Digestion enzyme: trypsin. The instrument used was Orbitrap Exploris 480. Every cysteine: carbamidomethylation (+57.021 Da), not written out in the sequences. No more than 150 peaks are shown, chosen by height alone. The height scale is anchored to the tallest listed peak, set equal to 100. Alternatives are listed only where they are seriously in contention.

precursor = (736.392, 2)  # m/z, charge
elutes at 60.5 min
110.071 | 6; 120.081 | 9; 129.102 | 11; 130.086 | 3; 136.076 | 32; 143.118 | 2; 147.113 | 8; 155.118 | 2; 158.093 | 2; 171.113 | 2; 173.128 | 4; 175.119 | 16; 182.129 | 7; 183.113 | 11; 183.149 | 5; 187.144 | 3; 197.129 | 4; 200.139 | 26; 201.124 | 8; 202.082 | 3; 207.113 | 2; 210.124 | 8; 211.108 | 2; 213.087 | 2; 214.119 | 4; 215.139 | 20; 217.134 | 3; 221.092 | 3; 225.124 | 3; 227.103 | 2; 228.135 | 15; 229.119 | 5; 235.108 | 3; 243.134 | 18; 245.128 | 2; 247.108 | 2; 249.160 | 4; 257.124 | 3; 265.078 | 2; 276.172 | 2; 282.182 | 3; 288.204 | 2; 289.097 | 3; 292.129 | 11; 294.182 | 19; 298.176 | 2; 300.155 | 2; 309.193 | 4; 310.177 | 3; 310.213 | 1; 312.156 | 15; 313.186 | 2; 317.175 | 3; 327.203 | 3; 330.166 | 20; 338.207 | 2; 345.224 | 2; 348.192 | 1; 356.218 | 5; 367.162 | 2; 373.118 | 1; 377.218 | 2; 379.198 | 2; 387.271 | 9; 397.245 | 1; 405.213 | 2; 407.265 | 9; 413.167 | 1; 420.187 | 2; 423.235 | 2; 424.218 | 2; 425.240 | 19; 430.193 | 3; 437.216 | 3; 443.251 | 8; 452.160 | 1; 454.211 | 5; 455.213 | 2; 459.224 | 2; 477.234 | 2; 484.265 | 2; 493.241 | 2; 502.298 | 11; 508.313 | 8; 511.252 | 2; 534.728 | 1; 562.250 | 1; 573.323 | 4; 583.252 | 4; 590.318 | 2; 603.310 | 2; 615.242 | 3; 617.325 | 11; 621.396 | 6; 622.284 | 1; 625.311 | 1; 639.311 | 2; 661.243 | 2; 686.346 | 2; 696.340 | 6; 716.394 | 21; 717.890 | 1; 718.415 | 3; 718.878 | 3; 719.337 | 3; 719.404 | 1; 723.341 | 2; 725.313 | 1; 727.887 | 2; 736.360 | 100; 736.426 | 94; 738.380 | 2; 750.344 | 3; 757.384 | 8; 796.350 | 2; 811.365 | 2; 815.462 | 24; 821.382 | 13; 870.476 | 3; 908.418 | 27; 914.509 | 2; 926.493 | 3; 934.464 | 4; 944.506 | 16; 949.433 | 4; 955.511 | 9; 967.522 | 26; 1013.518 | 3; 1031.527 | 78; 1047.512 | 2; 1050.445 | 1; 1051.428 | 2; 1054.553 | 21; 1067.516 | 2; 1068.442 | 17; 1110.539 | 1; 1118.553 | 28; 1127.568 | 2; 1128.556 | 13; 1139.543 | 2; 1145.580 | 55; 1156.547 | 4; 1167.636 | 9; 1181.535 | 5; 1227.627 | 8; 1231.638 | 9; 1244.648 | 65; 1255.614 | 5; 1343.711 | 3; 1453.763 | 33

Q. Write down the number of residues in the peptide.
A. 13 residues in total.

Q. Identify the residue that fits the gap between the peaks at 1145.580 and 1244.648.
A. A difference of 99.068 is observed; it matches valine (V), residue mass 99.068.

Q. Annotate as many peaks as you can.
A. 158.093 y1-NH3, 175.119 y1, 200.139 a2, 201.124 internal EV-CO, 202.082 internal NS, 210.124 b2-H2O, 211.108 b2-NH3, 214.119 internal VN, 228.135 b2, 229.119 internal EV, 288.204 y2, 309.193 b3-H2O, 310.177 b3-NH3, 313.186 internal VVN, 327.203 b3, 387.271 y3, 423.235 b4-H2O, 424.218 b4-NH3, 430.193 internal VNSE, 502.298 y4, 511.252 b5-NH3, 617.325 y5, 639.311 b6-H2O, 716.394 y6, 738.380 b7-H2O, 815.462 y7, 926.493 y8-H2O, 944.506 y8, 1013.518 y9-H2O, 1031.527 y9, 1127.568 y10-H2O, 1128.556 y10-NH3, 1145.580 y10, 1227.627 y11-NH3, 1244.648 y11, 1343.711 y12

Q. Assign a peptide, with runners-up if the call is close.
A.
#1 QVVNSEVVDDVLR | 99%
Probable co-eluting peptide: GAYICPDIECFK/2 at m/z 736.83, with 147.113 y1, 292.129 b3, 294.182 y2, 405.213 b4, 454.211 y3, 583.252 y4, 696.340 y5, 811.365 y6, 908.418 y7, 1068.442 y8, 1181.535 y9